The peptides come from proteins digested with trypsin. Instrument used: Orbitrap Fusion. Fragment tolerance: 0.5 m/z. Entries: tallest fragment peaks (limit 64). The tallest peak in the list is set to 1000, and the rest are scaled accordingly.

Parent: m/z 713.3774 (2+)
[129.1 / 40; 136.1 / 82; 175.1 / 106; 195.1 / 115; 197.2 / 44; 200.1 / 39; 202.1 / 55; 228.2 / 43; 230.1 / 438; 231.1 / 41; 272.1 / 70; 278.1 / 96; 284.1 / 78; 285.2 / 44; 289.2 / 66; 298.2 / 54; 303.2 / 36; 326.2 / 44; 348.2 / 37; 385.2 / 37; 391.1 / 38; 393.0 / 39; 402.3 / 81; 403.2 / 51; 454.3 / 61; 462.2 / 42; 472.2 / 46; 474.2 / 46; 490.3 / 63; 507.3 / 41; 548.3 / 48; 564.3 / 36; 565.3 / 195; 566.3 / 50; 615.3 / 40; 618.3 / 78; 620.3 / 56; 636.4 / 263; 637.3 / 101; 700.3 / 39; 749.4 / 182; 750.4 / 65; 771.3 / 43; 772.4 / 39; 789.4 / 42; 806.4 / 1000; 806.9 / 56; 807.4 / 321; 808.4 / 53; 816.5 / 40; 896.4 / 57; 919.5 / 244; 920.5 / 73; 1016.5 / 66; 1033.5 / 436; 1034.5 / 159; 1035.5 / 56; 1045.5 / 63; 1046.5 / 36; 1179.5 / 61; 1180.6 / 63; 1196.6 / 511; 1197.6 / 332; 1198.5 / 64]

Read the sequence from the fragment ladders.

The neutral mass of the precursor (m/z 713.3774, 2+) is 1424.740 Da.

y series (read from the C-terminus; start 19.018, water plus a proton):
y1 175.1: +156.1 = R
y2 289.2: +114.1 = N
y3 402.3: +113.1 = L/I
y4 565.3: +163.0 = Y
y5 636.4: +71.1 = A
y6 749.4: +113.0 = L/I
y7 806.4: +57.0 = G
y8 919.5: +113.1 = L/I
y9 1033.5: +114.0 = N
y10 1196.6: +163.1 = Y
What remains between the final y ion and the whole peptide (MH+)? 229.1 = possibly D + N, or K/Q + T (order not shown)

From a start of one proton (1.007), the b ions read from the N-terminal end:
b2 230.1: +229.1 = possibly D + N, or K/Q + T (order not shown)
b4 507.3: +277.2 = possibly N + Y (order not shown)
b5 620.3: +113.0 = L/I

So far the sequence reads [gap 229.1]YNLGLAYLNR, with masses in place of the unread parts. L stands for leucine or isoleucine, which have the same mass.

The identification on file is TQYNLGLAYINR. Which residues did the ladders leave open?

TQ accounts for the 229.1 gap (calc. 229.106).
The whole peptide comes to 1424.741 Da, against 1424.740 measured.

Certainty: 99%
Peak labels: Imm-Y at 136.1 | y1+ at 175.1 | a2+ at 202.1 | b2+ at 230.1 | y2-NH3+ at 272.1 | y2+ at 289.2 | y3-NH3+ at 385.2 | y3+ at 402.3 | b4-NH3+ at 490.3 | b4+ at 507.3 | y4-NH3+ at 548.3 | y4+ at 565.3 | y4+ 13C at 566.3 | y5-H2O+ at 618.3 | b5+ at 620.3 | y5+ at 636.4 | y5+ 13C at 637.3 | y6+ at 749.4 | y6+ 13C at 750.4 | y7-NH3+ at 789.4 | y7+ at 806.4 | y8+ at 919.5 | y8+ 13C at 920.5 | y9-NH3+ at 1016.5 | y9+ at 1033.5 | y9+ 13C at 1034.5 | y10-NH3+ at 1179.5 | y10+ at 1196.6 | y10+ 13C at 1197.6